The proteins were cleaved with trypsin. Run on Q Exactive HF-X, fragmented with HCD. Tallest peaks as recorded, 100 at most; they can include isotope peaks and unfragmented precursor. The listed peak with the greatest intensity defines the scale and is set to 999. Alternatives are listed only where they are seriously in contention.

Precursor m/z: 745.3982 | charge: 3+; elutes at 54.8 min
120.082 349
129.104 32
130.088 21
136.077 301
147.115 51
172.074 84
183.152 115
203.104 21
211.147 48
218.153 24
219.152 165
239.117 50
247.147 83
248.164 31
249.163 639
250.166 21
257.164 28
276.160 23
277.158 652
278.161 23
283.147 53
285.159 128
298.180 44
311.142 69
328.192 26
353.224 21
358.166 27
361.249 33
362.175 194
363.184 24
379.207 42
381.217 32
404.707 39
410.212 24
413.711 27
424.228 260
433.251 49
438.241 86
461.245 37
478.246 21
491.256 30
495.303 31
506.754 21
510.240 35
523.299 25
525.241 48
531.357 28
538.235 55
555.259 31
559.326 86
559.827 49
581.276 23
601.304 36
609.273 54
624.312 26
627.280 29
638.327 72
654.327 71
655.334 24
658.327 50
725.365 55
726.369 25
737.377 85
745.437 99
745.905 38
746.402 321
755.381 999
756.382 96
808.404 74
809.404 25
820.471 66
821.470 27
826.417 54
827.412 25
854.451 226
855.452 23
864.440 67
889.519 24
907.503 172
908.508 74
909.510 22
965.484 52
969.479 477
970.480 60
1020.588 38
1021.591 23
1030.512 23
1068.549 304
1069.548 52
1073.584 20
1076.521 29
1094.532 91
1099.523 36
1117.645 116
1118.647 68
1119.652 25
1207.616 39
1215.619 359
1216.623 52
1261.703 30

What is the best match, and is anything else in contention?
THTTNVATFGSPISGTMGLLTK
ID confidence: secure, 99%

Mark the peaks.
F immonium (120.082), y9 (907.503), y11 (1117.645), y11++ (559.326), b8-H2O (808.404), y9 13C (908.508), b6 (654.327), y11 13C (1118.647), y8 (820.471), b7 (725.365), b5-NH3 (538.235), b8 (826.417), y1 (147.115), b2 (239.117), y11++ 13C (559.827), b8-H2O++ (404.707), y10 (1020.588), b11-H2O (1099.523), y3 (361.249), y1-H2O (129.104), y2 (248.164), b5 (555.259), y13 (1261.703), y5 (531.357), y8 13C (821.470), b8++ (413.711), b8-H2O 13C (809.404), b7 13C (726.369), y11 13C2 (1119.652), b7++ (363.184), b6 13C (655.334), b10 (1030.512), y10 13C (1021.591), y9 13C2 (909.510), y1-NH3 (130.088), b10-H2O++ (506.754), b9-H2O++ (478.246)
Likely co-fragmented peptide: LYFVDVPGYGYAK [z=2] - y2 (218.153), b2 (277.158), y3 (381.217), b3 (424.228), y4 (438.241), b4 (523.299), y5 (601.304), b5 (638.327), y6 (658.327), y7 (755.381), y8 (854.451), y9 (969.479), y10 (1068.549), y11 (1215.619)